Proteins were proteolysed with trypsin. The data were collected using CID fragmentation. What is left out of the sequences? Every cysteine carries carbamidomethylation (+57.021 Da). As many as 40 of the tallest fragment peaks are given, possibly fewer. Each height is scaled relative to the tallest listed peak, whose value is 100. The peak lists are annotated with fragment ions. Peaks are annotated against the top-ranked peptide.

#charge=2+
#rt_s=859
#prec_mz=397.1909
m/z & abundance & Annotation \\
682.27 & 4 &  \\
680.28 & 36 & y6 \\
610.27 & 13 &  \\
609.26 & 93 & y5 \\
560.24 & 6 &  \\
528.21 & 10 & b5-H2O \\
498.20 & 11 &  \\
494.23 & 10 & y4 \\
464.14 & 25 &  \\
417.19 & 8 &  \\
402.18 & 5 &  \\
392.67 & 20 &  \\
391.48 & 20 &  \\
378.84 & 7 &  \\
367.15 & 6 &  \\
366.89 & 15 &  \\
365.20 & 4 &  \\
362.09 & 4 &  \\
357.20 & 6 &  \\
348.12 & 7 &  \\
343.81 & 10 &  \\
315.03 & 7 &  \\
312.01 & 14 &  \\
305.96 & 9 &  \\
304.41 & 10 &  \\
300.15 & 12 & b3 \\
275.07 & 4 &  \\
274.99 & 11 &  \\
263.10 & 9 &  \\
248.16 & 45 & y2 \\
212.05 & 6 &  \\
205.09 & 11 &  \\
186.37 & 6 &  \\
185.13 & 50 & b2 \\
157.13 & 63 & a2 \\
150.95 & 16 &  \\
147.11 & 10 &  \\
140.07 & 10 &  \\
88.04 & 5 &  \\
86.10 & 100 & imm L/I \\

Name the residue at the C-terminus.
The residue is lysine (K).

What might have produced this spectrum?
LADMDTK
Confidence in the match: 0.90

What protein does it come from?
Acyl-CoA dehydrogenase (acd, I3R3Q8), residues 286 to 292.

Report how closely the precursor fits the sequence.
Error in ppm: -1.9 (calculated m/z 397.1917).

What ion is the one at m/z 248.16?
Identity of m/z 248.16: y2 - the last 2 residues (TK), charge 1+.